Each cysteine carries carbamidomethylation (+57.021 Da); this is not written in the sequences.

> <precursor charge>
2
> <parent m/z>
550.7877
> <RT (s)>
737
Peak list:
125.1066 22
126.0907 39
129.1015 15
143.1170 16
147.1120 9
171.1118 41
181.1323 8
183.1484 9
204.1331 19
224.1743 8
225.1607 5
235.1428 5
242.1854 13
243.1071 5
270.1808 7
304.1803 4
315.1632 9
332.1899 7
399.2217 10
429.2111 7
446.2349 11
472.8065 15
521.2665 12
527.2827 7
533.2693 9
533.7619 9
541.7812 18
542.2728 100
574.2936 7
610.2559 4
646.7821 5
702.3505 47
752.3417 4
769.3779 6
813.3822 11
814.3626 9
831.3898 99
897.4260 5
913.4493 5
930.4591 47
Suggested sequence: [+42.0106]-KVEGAQNQGK - 99%
Modifications: acetylation on the N-terminus; Formula: C45H77N15O17; Calculated mass: 1099.5622 Da; Mass error: -1.2 ppm; Intensity explained: 76%; Bonds covered: 8 of 9; Organism: Homo sapiens; Residues the ladder does not order: G4-A5
Labelled peaks: 542.2728 is precursor-NH3++; 831.3898 is y8; 702.3505 is y7; 930.4591 is y9; 171.1118 is b1; 204.1331 is y2; 541.7812 is precursor-H2O++; 143.1170 is a1; 129.1015 is y1-H2O; 242.1854 is a2; 446.2349 is y4; 813.3822 is y8-H2O; 399.2217 is b3; 147.1120 is y1; 814.3626 is y8-NH3; 315.1632 is y3-NH3; 332.1899 is y3; 270.1808 is b2; 574.2936 is y5; 429.2111 is y4-NH3; 527.2827 is b5; 769.3779 is b7; 243.1071 is internal-QN; 897.4260 is b8

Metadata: Sample species: Homo sapiens. Digestion: trypsin. Ions fragmented via HCD.